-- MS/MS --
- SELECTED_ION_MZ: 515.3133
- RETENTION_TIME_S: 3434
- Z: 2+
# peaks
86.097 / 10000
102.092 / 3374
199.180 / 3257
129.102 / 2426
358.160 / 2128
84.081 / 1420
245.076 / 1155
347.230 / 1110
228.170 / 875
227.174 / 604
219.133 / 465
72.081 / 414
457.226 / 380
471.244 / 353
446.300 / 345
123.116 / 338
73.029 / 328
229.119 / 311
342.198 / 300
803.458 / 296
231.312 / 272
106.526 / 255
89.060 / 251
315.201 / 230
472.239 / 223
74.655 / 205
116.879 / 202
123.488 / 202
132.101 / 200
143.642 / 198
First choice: ILDELVKSL
ID confidence: 99%
Mods: none | Calculated monoisotopic mass: 1028.6118 Da | Precursor error: +0.3 ppm | Explained intensity: 74% | Bonds covered: 7 of 8 | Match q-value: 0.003 | Source protein: E3 ubiquitin-protein ligase RAD18 (RAD18, Q9NS91) | Protein positions: 77-85 | Measured neutral mass: 1028.612 Da | Order taken from the database: none
Peaks accounted for: 72.081 is immonium V | 84.081 is immonium K-17 | 86.097 is immonium L/I | 132.101 is y1 | 199.180 is a2 | 219.133 is y2 | 227.174 is b2 | 228.170 is VK internal | 229.119 is LD internal | 245.076 is DE internal | 315.201 is VKS internal | 342.198 is b3 | 347.230 is y3 | 358.160 is LDE internal | 446.300 is y4 | 457.226 is DELV internal | 471.244 is b4 | 803.458 is y7

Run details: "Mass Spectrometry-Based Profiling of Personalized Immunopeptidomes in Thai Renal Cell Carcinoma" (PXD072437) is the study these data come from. Sample from Homo sapiens. Conditions of this sample: material: kidney tumour tissue; clinical group: renal cell carcinoma; extract: HLA class I immunopeptides (W6/32 immunoprecipitation); fraction: 6. Keep in mind that nobody digested this sample with a protease before measuring it. Which instrument? Q Exactive HF.